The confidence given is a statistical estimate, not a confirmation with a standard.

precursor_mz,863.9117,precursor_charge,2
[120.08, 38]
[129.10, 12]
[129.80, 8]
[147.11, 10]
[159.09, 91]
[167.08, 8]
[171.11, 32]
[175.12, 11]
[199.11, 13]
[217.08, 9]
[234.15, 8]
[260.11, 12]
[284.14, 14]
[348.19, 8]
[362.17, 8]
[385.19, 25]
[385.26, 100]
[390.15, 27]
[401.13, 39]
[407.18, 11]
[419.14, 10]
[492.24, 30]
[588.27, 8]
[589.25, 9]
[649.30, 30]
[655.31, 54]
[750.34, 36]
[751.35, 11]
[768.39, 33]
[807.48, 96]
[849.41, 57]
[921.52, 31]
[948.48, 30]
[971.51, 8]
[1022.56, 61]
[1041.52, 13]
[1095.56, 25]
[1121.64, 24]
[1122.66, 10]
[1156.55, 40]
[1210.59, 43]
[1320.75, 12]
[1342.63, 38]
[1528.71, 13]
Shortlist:
1) TPWWDSSVIYGSNSK 0.99
Molecular formula: C79H111N19O25 | Intensity explained: 36% | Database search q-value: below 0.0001 | Neutral mass: 1725.809 Da
Assignments:
ion	m/z
W immonium	159.09
y6	655.31
y11	1156.55
y12	1342.63
y7	768.39
a2	171.11
y5	492.24
b3	385.19
y10	1041.52
b2	199.11
y13	1528.71
y1-H2O	129.10
y7-NH3	751.35
y1	147.11
y2	234.15
y3	348.19

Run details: Derived from Arabidopsis thaliana. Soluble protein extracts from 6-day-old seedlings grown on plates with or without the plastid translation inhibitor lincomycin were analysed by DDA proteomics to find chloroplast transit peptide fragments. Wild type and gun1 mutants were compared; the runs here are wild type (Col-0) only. Sample details: strain: Col-0; genotype: wild type; material: seedlings (cotyledons); treatment: lincomycin; time: 6 days after sowing; extract: soluble protein fraction. Peptides were generated by digestion with trypsin. Spectrometer: Q Exactive.